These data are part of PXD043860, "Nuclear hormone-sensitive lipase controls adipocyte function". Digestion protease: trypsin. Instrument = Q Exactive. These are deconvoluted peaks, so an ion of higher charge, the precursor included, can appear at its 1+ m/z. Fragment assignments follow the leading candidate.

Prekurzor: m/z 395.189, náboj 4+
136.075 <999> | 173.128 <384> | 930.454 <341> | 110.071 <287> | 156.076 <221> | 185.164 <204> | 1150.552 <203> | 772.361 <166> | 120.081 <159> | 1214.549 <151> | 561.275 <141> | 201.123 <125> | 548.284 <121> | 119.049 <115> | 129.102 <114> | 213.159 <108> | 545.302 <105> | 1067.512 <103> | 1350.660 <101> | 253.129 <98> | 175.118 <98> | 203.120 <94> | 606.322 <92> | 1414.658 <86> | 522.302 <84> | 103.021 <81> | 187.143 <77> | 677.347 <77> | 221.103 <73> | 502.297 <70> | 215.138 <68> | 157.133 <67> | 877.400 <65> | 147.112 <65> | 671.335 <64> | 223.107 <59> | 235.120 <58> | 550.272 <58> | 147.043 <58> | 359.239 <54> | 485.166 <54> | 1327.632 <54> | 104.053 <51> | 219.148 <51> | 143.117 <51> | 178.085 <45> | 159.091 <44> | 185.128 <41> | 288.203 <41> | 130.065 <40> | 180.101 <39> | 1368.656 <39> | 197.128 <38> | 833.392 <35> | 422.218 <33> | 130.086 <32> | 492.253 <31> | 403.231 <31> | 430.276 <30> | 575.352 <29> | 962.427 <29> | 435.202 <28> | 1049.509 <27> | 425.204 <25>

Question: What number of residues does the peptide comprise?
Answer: A total of 13 residues.

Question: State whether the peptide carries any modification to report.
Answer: Yes, oxidation on M4.

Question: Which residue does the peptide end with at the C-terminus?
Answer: Histidine, written H.

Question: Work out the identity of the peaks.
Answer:
mz,ion
156.076,y1
253.129,y2
930.454,y8
1067.512,y9
1214.549,y10
1327.632,y11
1414.658,y12
235.120,y2-H2O
1049.509,y9-H2O
1150.552,y10-CH4SO
1350.660,y12-CH4SO
223.107,a2
492.253,internal PGTHV
104.053,imm. M
110.071,imm. H
136.075,imm. Y
159.091,imm. W

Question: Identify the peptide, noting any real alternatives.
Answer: YSIM[+15.9949]HPGTHVWPH, fairly high, 95%